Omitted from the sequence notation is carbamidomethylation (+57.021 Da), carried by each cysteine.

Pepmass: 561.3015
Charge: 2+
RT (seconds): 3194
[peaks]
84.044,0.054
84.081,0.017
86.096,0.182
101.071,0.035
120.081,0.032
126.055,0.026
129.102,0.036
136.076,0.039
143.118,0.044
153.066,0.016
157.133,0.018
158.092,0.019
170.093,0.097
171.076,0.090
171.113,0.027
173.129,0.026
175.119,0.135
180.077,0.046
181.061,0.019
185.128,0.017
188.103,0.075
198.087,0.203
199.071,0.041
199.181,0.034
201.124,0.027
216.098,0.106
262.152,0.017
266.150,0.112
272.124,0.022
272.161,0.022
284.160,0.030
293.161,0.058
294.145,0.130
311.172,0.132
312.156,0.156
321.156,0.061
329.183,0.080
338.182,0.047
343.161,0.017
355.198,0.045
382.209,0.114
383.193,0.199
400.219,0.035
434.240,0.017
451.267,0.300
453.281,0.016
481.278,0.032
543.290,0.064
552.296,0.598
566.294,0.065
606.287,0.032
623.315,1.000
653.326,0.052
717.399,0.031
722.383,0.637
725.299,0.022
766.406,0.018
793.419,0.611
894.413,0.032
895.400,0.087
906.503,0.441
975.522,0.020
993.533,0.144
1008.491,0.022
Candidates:
#1 QSLAVGDIYR, 0.99
Precursor error: +0.7 ppm; Share of listed intensity explained: 82%; Cleavages seen: 9 of 9; Protein match: peptidylprolyl isomerase (KIW84_020261, A0A9D5B8B1); Protein positions: 466-475; Residues whose order the peaks leave open: none
Ion assignments:
y1	175.12
y2	338.18
y3	451.27
y4	566.29
y5	623.32
y6	722.38
y7	793.42
y8	906.50
y9	993.53
b2	216.10
b3	329.18
b4	400.22
y1-NH3	158.09
y2-NH3	321.16
y3-NH3	434.24
y5-NH3	606.29
y9-H2O	975.52
b2-H2O	198.09
b2-NH3	199.07
b3-H2O	311.17
b4-H2O	382.21
b4-NH3	383.19
b5-H2O	481.28
b7-H2O	653.33
b8-H2O	766.41
a1	101.07
a2	188.10
precursor-H2O(2+)	552.30
int AV-CO	143.12
int LA-CO	157.13
int AV	171.11
int SL-CO	173.13
int LA	185.13
int SL	201.12
int VGD	272.12
int SLA	272.16
int AVGD	343.16
immonium Q-NH3	84.04
immonium L/I	86.10
immonium Y	136.08

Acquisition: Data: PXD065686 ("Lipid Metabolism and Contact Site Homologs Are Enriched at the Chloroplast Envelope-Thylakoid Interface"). Source organism: Lathyrus oleraceus. Sample details: material: chloroplast membrane fraction; extract: sucrose gradient membrane fraction, in-gel tryptic digest. The protease here was trypsin. Tandem mass spectra were obtained on Orbitrap Eclipse.